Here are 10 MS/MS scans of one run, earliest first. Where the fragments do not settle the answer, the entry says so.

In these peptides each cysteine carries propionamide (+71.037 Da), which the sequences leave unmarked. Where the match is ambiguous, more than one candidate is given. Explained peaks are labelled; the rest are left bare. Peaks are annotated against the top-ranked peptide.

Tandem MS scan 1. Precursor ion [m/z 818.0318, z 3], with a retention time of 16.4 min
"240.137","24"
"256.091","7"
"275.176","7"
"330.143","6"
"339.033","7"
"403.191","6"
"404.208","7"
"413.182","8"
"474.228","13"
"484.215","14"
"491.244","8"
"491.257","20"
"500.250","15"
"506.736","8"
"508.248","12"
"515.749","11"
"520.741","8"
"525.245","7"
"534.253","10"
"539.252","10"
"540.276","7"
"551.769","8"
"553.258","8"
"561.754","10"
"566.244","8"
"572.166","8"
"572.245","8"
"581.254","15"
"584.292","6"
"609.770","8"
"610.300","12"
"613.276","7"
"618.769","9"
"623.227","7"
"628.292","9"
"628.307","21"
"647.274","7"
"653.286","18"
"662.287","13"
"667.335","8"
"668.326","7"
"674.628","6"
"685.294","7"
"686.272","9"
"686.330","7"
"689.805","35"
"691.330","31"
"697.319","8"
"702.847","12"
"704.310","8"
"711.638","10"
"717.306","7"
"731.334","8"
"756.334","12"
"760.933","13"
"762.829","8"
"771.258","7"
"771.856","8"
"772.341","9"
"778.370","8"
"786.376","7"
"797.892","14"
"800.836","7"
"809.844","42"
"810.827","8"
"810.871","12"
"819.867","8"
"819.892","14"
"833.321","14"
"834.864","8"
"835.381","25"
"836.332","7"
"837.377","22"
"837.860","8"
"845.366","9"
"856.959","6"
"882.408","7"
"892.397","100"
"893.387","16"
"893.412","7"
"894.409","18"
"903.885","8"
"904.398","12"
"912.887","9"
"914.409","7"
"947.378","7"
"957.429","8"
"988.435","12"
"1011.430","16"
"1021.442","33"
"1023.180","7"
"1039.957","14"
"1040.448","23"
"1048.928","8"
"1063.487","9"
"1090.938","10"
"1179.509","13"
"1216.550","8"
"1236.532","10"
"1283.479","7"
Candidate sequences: no peptide assigned

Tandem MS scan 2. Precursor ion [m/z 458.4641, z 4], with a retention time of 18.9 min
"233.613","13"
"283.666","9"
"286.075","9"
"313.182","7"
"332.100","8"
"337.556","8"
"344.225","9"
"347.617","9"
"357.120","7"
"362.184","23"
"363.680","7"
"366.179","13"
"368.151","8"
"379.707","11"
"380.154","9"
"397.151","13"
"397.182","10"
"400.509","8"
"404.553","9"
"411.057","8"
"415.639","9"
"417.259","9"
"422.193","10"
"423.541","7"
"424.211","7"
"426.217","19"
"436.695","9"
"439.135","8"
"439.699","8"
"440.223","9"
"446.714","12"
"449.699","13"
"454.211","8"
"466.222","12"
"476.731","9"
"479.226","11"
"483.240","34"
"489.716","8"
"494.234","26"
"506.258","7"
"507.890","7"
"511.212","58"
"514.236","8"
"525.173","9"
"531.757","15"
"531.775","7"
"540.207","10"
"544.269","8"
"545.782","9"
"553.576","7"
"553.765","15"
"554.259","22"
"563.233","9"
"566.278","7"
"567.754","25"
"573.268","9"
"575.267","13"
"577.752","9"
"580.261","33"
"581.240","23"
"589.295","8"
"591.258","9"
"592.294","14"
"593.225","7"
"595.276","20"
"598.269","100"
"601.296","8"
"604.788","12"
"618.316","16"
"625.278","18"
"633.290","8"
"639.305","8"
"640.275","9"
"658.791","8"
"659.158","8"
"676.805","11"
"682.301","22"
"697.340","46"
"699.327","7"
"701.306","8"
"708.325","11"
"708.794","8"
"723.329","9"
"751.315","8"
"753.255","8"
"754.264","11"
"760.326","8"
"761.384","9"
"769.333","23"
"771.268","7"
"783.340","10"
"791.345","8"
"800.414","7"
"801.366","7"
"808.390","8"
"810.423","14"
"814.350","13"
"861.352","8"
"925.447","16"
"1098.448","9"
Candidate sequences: unassigned

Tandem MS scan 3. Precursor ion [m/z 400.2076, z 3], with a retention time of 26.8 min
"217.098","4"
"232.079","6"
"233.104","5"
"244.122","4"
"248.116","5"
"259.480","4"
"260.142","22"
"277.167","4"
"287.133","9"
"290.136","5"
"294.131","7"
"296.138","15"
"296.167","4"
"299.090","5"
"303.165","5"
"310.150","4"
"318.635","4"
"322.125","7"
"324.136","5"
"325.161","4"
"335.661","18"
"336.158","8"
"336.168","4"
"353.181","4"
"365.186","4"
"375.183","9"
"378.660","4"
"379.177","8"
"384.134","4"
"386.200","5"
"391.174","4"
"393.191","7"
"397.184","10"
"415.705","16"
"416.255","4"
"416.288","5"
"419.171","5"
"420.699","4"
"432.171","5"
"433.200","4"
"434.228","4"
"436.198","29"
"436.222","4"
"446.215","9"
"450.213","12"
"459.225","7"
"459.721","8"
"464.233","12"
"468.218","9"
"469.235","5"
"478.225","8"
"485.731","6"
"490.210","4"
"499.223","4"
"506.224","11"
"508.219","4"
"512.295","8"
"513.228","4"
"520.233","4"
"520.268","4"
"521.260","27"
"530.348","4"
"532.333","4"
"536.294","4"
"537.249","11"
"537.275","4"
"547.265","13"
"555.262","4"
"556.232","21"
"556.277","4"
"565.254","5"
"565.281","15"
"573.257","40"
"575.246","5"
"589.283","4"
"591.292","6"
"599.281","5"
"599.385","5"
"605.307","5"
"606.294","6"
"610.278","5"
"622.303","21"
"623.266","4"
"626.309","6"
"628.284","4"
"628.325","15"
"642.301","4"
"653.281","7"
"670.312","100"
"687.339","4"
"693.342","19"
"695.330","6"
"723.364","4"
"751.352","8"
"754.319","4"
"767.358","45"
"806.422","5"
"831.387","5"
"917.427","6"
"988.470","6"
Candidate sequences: no peptide assigned

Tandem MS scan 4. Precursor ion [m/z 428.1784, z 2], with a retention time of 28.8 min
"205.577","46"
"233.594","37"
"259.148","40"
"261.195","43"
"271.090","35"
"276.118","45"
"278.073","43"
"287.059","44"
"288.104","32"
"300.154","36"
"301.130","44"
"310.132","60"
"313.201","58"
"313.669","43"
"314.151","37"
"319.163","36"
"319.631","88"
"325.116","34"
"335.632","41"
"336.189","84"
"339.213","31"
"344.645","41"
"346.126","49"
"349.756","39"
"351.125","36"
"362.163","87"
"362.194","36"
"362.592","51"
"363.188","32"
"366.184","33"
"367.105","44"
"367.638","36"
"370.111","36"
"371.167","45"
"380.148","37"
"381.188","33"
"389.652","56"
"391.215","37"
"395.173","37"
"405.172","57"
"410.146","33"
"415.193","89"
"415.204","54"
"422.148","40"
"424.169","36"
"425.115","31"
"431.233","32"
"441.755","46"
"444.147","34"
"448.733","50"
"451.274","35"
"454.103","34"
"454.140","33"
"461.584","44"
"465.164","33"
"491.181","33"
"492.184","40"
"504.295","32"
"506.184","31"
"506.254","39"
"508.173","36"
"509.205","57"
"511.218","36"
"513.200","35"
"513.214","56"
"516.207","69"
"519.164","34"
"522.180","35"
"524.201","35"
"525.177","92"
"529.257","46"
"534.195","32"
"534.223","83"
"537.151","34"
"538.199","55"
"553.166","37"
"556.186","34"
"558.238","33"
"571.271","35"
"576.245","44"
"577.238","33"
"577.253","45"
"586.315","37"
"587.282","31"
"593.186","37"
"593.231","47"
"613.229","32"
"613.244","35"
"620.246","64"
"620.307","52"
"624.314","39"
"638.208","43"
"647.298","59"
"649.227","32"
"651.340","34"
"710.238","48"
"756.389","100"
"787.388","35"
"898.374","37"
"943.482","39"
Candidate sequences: unknown

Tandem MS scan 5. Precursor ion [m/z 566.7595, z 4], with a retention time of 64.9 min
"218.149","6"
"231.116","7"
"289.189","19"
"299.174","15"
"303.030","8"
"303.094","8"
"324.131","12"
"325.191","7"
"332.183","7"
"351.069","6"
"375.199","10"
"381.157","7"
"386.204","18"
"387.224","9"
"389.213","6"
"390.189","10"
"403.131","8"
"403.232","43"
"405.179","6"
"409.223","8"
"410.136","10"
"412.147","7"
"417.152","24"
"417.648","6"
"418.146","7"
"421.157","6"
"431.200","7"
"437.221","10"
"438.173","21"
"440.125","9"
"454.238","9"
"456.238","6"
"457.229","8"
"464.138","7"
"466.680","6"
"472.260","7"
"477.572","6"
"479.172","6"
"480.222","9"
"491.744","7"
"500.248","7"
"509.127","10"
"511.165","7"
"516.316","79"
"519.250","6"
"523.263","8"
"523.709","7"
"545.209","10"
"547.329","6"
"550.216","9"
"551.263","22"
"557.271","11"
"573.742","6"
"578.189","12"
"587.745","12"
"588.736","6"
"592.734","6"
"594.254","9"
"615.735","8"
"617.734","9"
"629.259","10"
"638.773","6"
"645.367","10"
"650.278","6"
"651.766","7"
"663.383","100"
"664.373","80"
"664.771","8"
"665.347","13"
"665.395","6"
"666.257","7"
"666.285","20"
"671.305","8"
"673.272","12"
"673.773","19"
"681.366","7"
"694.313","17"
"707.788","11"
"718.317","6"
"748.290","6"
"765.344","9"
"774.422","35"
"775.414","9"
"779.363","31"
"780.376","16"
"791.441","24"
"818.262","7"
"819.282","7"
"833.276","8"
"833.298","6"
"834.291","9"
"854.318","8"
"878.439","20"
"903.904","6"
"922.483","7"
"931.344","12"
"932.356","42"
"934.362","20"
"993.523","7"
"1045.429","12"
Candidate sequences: unidentified

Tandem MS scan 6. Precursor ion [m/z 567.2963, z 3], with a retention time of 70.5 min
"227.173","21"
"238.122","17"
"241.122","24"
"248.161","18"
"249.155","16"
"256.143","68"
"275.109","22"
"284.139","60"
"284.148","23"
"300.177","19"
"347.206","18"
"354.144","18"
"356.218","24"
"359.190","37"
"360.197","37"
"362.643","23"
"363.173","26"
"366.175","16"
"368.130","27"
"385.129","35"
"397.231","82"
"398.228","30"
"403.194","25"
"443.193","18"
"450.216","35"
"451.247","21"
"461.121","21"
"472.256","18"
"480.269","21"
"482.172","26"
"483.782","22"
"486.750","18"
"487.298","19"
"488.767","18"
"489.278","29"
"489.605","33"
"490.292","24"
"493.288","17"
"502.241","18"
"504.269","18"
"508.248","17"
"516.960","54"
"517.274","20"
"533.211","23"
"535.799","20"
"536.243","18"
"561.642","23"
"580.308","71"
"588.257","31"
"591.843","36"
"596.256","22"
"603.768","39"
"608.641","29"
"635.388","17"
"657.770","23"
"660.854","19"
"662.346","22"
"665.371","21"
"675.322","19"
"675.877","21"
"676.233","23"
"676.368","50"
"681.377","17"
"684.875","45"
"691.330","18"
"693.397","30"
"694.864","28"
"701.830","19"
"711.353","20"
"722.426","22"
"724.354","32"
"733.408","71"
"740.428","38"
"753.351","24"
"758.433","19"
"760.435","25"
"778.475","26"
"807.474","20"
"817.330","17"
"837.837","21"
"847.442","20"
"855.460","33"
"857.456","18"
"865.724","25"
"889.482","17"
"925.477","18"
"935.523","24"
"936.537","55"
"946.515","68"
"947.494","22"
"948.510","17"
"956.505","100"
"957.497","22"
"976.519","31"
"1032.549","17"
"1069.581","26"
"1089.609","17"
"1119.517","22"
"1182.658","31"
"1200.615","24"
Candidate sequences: none found

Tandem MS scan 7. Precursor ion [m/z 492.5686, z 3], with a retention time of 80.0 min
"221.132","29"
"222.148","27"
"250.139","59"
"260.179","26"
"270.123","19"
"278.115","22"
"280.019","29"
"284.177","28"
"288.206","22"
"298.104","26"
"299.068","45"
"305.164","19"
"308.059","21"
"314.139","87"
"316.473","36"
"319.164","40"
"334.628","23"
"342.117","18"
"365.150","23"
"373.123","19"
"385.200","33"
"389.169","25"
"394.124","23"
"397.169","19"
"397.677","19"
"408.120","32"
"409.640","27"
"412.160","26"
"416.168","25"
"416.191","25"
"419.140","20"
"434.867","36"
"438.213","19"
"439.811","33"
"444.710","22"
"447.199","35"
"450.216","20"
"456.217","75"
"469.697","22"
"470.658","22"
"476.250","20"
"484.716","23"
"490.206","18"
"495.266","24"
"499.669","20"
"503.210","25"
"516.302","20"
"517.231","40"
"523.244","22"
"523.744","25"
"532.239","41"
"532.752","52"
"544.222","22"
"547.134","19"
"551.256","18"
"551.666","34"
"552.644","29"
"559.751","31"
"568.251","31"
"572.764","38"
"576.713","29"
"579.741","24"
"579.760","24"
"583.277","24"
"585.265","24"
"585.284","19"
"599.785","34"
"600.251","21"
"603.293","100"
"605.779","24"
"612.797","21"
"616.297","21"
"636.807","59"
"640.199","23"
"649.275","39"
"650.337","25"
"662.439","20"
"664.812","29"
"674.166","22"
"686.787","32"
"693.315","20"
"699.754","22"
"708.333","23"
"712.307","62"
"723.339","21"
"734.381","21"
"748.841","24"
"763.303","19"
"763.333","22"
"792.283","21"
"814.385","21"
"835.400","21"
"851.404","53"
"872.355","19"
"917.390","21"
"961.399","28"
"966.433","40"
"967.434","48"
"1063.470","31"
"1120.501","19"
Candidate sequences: unidentified

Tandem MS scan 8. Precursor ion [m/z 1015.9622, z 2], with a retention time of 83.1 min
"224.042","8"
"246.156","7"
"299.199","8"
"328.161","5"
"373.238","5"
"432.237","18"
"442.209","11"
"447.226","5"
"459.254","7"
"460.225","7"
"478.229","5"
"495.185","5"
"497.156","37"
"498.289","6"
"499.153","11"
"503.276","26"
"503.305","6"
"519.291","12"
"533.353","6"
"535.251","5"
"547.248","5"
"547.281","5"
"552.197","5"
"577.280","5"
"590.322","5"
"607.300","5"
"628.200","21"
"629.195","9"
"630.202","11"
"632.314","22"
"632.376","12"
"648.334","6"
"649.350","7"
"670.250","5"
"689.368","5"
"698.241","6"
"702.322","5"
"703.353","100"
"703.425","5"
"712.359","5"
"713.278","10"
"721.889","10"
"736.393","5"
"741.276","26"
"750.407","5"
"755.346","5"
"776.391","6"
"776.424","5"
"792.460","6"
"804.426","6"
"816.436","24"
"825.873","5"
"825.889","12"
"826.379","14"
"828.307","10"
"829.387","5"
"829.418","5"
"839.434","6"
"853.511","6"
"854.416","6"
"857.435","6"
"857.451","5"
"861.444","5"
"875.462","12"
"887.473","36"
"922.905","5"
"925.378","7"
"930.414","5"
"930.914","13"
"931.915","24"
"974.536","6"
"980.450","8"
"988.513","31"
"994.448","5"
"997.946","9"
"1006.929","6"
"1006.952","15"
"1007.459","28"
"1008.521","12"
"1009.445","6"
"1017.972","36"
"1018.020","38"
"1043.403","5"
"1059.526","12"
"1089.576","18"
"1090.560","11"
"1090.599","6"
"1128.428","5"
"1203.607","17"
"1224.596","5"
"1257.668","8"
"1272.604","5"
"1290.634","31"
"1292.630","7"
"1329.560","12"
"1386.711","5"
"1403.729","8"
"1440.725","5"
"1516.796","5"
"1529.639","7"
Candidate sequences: none found

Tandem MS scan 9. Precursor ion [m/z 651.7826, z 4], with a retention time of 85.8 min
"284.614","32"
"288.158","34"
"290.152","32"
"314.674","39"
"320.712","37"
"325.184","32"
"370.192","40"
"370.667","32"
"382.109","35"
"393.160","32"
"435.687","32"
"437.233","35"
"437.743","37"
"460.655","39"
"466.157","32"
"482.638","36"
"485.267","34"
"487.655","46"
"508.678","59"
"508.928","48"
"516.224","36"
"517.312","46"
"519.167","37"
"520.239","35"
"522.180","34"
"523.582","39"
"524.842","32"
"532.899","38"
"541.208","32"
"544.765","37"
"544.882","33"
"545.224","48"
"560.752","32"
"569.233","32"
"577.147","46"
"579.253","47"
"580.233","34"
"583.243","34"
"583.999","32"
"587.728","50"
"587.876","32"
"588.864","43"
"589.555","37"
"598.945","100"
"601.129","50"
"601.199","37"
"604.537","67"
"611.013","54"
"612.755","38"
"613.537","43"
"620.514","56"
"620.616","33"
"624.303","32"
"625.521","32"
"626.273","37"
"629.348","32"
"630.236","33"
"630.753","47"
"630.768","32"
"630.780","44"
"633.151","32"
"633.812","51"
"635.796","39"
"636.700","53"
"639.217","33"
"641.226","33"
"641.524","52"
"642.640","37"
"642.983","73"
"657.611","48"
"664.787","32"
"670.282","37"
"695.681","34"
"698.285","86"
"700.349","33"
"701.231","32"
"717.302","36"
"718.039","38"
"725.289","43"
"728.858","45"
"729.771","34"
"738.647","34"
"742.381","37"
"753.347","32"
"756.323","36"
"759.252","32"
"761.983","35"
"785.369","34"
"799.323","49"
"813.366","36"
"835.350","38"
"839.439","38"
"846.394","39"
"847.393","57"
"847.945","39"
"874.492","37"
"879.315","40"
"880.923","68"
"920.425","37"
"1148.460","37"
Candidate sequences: unidentified

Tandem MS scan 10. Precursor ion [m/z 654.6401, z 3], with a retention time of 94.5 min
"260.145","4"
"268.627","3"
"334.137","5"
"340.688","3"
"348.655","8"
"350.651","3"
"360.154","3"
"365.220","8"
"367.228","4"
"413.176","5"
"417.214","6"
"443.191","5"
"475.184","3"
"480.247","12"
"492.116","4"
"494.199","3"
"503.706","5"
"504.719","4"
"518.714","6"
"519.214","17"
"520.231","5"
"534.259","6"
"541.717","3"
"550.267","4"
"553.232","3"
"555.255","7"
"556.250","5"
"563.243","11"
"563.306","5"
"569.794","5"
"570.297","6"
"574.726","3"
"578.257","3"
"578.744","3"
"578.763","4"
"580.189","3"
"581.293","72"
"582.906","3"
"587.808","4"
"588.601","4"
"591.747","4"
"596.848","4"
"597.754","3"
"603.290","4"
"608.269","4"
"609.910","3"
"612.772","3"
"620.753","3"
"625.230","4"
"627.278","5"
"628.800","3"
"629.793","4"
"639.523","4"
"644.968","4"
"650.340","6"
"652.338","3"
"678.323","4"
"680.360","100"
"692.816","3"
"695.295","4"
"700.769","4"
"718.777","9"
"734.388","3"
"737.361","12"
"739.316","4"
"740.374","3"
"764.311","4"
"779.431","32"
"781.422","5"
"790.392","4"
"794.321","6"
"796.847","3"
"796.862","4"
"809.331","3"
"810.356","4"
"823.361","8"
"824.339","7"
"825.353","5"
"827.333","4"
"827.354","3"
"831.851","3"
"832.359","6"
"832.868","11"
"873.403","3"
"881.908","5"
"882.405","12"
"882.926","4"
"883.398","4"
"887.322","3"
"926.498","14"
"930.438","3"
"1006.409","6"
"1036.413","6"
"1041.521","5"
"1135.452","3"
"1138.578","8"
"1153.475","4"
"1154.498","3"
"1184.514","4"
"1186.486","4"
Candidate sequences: not identified

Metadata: Derived from Homo sapiens. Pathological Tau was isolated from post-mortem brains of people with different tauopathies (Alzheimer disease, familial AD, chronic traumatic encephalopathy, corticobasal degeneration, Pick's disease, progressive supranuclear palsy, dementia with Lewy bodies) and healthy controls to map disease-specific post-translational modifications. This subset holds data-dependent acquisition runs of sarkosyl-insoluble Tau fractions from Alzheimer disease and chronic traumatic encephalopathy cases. Sample conditions: material: cerebral cortex; clinical group: chronic traumatic encephalopathy; extract: sarkosyl-insoluble fraction. The enzyme used for digestion was trypsin. Analysis was carried out on timsTOF Pro.